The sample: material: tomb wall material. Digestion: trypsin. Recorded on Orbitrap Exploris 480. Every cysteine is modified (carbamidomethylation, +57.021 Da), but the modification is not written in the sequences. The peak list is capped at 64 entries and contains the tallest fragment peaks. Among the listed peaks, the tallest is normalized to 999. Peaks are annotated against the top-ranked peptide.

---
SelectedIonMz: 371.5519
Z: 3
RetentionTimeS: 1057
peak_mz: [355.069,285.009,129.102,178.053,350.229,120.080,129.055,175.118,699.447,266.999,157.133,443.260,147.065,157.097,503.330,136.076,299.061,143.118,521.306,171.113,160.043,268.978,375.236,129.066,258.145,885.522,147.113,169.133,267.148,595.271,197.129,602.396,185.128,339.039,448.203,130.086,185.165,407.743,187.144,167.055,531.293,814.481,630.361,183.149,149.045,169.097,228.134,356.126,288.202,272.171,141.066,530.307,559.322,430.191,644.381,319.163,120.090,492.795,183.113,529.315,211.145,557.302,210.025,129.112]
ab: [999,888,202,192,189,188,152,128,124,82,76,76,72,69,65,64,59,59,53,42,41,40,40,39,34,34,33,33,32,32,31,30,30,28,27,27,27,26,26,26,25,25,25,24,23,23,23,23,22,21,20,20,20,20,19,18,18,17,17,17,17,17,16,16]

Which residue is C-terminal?
Arginine (R).

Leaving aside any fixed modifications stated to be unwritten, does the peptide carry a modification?
No modifications to list.

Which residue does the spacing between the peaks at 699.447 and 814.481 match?
The two peaks differ by 115.034; this matches aspartate (D), residue mass 115.027.

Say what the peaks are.
175.118: y1 | 375.236: y3 | 503.330: y4 | 602.396: y5 | 699.447: y6 | 350.229: y6(2+) | 814.481: y7 | 407.743: y7(2+) | 885.522: y8 | 443.260: y8(2+) | 492.795: y9(2+) | 521.306: y10(2+) | 129.066: b2 | 228.134: b3 | 129.112: Imm-R

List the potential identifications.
{"AGVADPVKVTR": "very high, 99%"}